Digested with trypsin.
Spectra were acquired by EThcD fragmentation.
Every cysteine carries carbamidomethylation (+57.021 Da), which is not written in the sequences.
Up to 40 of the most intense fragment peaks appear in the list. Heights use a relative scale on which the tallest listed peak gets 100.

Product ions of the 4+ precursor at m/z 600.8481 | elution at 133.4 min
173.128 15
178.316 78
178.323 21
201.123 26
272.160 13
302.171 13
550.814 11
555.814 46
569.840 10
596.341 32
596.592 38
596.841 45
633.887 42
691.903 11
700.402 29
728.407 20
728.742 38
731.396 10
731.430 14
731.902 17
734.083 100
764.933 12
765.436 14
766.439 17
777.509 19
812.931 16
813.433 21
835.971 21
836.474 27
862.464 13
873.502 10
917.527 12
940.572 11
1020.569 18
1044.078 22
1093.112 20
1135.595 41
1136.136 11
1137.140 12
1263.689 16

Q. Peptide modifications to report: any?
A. The answer is no.

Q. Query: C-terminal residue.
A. Residue: lysine (K).

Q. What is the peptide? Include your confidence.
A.
#1 SITPTLTAAFDKTPYVLLHLAK - 90%

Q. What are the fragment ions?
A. 173.128 -> a2; 201.123 -> b2; 302.171 -> b3; 550.814 -> y20^4; 569.840 -> z10^2; 596.341 -> prec-18^4; 596.592 -> prec-17^4; 596.841 -> prec-17^4 13C; 633.887 -> z11^2; 700.402 -> y19^3; 728.407 -> b20^3; 728.742 -> z20^3; 731.396 -> c14^2; 731.430 -> c7; 731.902 -> c14^2 13C; 734.083 -> y20^3; 764.933 -> z13^2; 765.436 -> z13^2 13C; 766.439 -> z21^3; 777.509 -> z7; 812.931 -> c15^2; 813.433 -> c15^2 13C; 835.971 -> z15^2; 836.474 -> z15^2 13C; 862.464 -> c16^2; 873.502 -> c9; 940.572 -> z8; 1020.569 -> c10; 1044.078 -> c19^2; 1135.595 -> c11; 1136.136 -> c21^2; 1263.689 -> c12